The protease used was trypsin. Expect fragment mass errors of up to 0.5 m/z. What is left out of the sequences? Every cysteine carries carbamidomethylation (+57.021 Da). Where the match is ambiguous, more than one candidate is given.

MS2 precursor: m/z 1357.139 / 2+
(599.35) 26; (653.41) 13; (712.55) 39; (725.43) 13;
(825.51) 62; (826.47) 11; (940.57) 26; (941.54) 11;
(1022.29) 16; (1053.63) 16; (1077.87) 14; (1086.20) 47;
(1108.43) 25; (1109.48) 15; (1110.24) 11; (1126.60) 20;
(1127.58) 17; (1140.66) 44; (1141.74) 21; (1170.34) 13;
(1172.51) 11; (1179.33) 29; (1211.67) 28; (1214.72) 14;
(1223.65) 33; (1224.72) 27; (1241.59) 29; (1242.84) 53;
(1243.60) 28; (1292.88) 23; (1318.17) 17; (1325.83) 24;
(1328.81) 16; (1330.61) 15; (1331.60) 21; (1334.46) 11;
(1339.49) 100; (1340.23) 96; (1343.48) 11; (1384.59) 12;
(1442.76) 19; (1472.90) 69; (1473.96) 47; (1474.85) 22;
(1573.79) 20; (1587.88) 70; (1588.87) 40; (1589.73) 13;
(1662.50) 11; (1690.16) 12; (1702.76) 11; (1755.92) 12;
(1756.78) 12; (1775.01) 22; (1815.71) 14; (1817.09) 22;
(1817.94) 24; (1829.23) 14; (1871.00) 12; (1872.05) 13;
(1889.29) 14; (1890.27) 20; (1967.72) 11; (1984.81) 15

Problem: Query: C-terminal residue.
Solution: That is lysine (K).

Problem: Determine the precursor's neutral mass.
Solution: By the relation M = (m/z − 1.00728) × 2, M is 2712.263 Da.

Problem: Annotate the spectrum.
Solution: 599.35 [y5], 712.55 [y6], 825.51 [y7], 940.57 [y8], 1053.63 [y9], 1140.66 [y10], 1211.67 [y11], 1325.83 [y12], 1472.90 [y13], 1587.88 [y14], 1702.76 [y15], 1022.29 [y18 2+], 1086.20 [y19 2+], 1179.33 [y21 2+], 1214.72 [y22 2+], 1292.88 [y24 2+], 1126.60 [b11], 1241.59 [b12], 1573.79 [b15], 653.41 [b7-H2O], 1223.65 [b12-H2O], 1755.92 [b17-H2O], 826.47 [y7 iso1], 941.54 [y8 iso1], 1127.58 [b11 iso1], 1141.74 [y10 iso1], 1224.72 [b12-H2O iso1], 1473.96 [y13 iso1], 1588.87 [y14 iso1], 1756.78 [b17-H2O iso1]

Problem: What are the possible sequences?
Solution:
* EVGAGEKPENDDFNASLDILSSFMK - 99%

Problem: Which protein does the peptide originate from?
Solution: Uncharacterized protein (CGI_10018996, K1RWS4), residues 290 to 314.

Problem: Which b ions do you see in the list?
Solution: b11, b12 and b15.